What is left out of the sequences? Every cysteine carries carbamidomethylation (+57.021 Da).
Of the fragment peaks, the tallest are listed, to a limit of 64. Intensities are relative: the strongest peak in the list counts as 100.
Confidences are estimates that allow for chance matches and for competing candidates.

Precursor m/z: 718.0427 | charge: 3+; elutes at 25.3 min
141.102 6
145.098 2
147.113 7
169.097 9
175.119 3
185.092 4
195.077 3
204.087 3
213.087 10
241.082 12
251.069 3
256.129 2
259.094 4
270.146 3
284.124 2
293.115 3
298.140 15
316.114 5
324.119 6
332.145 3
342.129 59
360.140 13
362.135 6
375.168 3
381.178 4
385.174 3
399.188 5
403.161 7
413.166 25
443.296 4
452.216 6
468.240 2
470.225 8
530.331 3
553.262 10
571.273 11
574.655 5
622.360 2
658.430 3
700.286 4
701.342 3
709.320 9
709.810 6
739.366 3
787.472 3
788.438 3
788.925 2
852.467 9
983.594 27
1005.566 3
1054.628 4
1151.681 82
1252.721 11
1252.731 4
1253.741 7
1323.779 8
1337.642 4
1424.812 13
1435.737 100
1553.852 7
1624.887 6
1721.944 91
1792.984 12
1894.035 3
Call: [+42.0106]-SETAPAETATPAPVEKSPAKK (confidence 0.99)
Modified residues: acetylation on the N-terminus | Error: +0.2 ppm | From protein: Histone H1.5 (H1-5, P16401) | Species: Homo sapiens
Fragment assignments: 147.113 is y1, 443.296 is y4, 530.331 is y5, 658.430 is y6, 787.472 is y7, 983.594 is y9, 1054.628 is y10, 1151.681 is y11, 1252.721 is y12, 1323.779 is y13, 1424.812 is y14, 1553.852 is y15, 1624.887 is y16, 1721.944 is y17, 1792.984 is y18, 1894.035 is y19, 259.094 is b2, 360.140 is b3, 852.467 is y17-H2O++, 241.082 is b2-H2O, 342.129 is b3-H2O, 413.166 is b4-H2O, 332.145 is a3, 141.102 is internal-AP-CO, 169.097 is internal-AP, 185.092 is internal-SP, 256.129 is internal-SPA, 270.146 is internal-TAP, 298.140 is internal-PAE, 399.188 is internal-ETAP, 470.225 is internal-PAETA, 571.273 is internal-PAETAT, 622.360 is internal-PAPVEK

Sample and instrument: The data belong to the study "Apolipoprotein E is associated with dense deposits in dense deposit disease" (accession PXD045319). Material from Homo sapiens was analysed. Sample details: material: laser-microdissected glomeruli (FFPE kidney biopsy); clinical group: C3 glomerulonephritis. Protein digestion was performed with trypsin.